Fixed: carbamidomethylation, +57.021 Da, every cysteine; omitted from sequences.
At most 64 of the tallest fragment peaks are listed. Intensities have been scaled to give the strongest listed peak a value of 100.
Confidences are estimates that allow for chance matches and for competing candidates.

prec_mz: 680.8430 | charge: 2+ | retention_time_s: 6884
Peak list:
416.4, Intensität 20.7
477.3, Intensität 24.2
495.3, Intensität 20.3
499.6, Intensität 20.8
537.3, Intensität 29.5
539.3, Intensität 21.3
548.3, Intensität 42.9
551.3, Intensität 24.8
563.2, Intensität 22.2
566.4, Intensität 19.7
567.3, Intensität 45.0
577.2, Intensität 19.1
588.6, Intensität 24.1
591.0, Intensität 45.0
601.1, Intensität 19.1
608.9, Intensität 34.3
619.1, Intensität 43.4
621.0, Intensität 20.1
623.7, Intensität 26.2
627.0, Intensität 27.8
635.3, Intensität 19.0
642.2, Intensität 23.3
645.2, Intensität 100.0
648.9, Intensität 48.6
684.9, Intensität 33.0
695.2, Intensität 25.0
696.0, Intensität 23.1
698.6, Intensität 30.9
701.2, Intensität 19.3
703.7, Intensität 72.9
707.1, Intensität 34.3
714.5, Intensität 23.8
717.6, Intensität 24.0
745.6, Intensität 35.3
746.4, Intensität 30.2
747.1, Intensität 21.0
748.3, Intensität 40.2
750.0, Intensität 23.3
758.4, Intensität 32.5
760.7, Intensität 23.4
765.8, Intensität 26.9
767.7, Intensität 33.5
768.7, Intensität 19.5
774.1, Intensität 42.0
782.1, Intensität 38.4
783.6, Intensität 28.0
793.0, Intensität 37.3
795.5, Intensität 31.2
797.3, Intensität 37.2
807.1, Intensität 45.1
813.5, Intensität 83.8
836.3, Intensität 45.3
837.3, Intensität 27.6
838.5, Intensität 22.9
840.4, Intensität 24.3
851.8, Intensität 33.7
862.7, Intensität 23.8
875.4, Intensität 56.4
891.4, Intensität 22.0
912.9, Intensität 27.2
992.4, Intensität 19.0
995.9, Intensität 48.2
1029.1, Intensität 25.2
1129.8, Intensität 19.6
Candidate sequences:
- DTVGIDLVAMNVN (confidence 90%)
Mods: none; Error: +0.8 ppm; Bond coverage: 6 of 12; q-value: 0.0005; Protein match: Bifunctional purine biosynthetic protein ADE1 (ade1, P20772); Taxon: Schizosaccharomyces pombe; Stretches of unproven order: D1-I5, M10-N11, V12-N13
Identified fragments:
y4: 477.3
y5: 548.3
b7: 714.5
y7: 760.7
b8: 813.5
y8: 875.4
b11: 1129.8

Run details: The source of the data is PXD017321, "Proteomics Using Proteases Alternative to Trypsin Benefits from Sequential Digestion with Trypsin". The specimen is from Schizosaccharomyces pombe OY26. The sample: strain: oy26; material: whole cell lysate; extract: in-gel digest with AspN. Protease for the digest: Asp-N. Mass spectrometer LTQ Orbitrap Elite, fragmentation CID. MS2 resolution: low (0.5 m/z tolerance).